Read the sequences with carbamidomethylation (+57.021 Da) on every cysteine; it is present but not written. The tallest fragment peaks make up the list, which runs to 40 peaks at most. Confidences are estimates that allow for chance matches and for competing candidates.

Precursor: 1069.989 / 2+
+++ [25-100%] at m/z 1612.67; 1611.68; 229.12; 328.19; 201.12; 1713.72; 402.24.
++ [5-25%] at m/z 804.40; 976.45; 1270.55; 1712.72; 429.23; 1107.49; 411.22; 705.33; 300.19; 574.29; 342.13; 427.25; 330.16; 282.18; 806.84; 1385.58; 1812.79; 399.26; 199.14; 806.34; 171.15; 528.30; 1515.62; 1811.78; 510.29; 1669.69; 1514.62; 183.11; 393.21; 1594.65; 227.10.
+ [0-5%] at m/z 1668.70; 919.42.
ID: VEVVTPEDYMGDVMGDLNR
ID confidence: almost certain
Molecular formula: C90H143N23O33S2; Calculated mass: 2137.9660 Da; Intensity explained: 93%; Bond coverage: 14 of 18; Measured neutral mass: 2137.963 Da
Annotated peaks:
  171.15 int VV-CO
  199.14 int VV
  201.12 a2
  227.10 int PE
  229.12 b2
  300.19 a3
  328.19 b3
  342.13 int PED
  399.26 a4
  402.24 y3
  427.25 b4
  429.23 int EVVT
  510.29 b5-H2O
  528.30 b5
  574.29 y5
  705.33 y6
  804.40 y7
  806.34 y14 2+
  806.84 y14 2+ 13C
  919.42 y8
  976.45 y9
  1107.49 y10
  1270.55 y11
  1385.58 y12
  1514.62 y13
  1515.62 y13 13C
  1594.65 y14-NH3
  1611.68 y14
  1612.67 y14 13C
  1712.72 y15
  1713.72 y15 13C
  1811.78 y16
  1812.79 y16 13C

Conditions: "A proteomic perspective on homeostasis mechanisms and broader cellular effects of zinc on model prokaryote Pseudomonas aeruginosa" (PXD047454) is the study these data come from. Sample origin: Pseudomonas aeruginosa PAO1. Sample details: material: cells; medium: M9 minimal medium; time: 16 h (mid-log phase). Digestion: trypsin. Note that the instrument was Q Exactive.